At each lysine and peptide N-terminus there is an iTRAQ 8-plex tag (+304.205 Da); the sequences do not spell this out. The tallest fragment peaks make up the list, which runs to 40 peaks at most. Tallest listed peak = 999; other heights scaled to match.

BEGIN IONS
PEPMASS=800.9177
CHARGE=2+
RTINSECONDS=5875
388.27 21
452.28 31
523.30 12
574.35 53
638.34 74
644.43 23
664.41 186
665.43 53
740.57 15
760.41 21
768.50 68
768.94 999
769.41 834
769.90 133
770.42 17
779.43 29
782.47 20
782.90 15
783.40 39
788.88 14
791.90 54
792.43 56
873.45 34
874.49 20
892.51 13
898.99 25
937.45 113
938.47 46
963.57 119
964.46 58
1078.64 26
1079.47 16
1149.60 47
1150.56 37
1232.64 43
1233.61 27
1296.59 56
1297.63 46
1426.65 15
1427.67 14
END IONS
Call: M[Oxidation]ADALDNYVIR
Chance of being right: 99%
Modifications: oxidation on M1 | Molecular formula: C62[13C]7H113N18[15N]O22S | Theoretical neutral mass: 1599.8233 Da | Error: -1.6 ppm | Matched intensity: 30% | Backbone bonds with an ion: 7 of 10 | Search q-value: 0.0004 | Species: Homo sapiens | Neutral mass: 1599.821 Da
Matched peaks:
ion	m/z
y5	664.41
y8	963.57
b6	937.45
b3	638.34
y8 M+1	964.46
b9-NH3	1296.59
precursor-H2O^2	791.90
y5 M+1	665.43
y10	1149.60
b9-NH3 M+1	1297.63
b6 M+1	938.47
y10 M+1	1150.56
b1	452.28
y6	779.43
y9	1078.64
y9 M+1	1079.47
b10	1426.65
b10 M+1	1427.67
y7	892.51
b2	523.30

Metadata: The specimen is from Homo sapiens. Sample conditions: material: brain frontal lobe extract; clinical group: non-dementia postmortem; extract: streptavidin affinity capture eluate with biotinylated somatostatin peptide baits; mixed baits: SST28, SST14, SST14Δ7–10 control. The digestion used trypsin. Fragmentation by CID; spectra measured on Orbitrap Fusion ETD. The fragment scans are low resolution (about ±0.5 m/z).